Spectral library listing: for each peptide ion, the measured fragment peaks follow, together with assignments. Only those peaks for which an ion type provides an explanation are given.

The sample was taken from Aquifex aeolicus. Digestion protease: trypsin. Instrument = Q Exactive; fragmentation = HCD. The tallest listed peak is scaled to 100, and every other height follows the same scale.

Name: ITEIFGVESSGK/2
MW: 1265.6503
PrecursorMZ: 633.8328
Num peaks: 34
157.097 3 int GV
187.144 38 a2
197.128 52 b2-H2O
203.102 6 int TE-CO
204.134 6 y2
205.097 2 int FG
213.087 9 int TE-H2O
215.139 40 b2
217.081 2 int ES
231.097 24 int TE
243.133 6 int EI
291.166 11 y3
304.163 3 int FGV
326.171 57 b3-H2O
344.181 37 b3
378.198 25 y4
390.203 2 int EIF
405.703 3 y8²⁺
429.272 5 a4
433.210 4 int FGVE
447.223 2 int EIFG
457.262 7 b4
489.232 6 y5-H2O
491.251 4 int TEIF
507.241 29 y5
606.311 11 y6
663.330 65 y7
792.389 6 y8-H2O
810.398 100 y8
923.481 38 y9
1034.514 7 y10-H2O
1052.525 40 y10
1135.554 3 y11-H2O
1153.570 20 y11
Probability correct: 0.99

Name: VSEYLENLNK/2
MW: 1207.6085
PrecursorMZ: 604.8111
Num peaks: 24
159.113 53 a2
169.097 30 b2-H2O
187.108 63 b2
244.131 8 y2-NH3
261.155 36 y2
298.139 50 b3-H2O
316.149 25 b3
357.176 19 int LEN
365.709 7 y6²⁺
374.239 16 y3
380.145 25 int SEY
471.257 11 y4-NH3
488.284 49 y4
599.320 9 y5-H2O
617.324 87 y5
730.408 90 y6
876.442 8 y7-NH3
893.473 96 y7
1004.501 8 y8-H2O
1005.503 9 y8-H2O+i
1022.517 58 y8
1091.536 9 y9-H2O
1092.529 11 y9-NH3
1109.546 100 y9
Probability correct: 0.99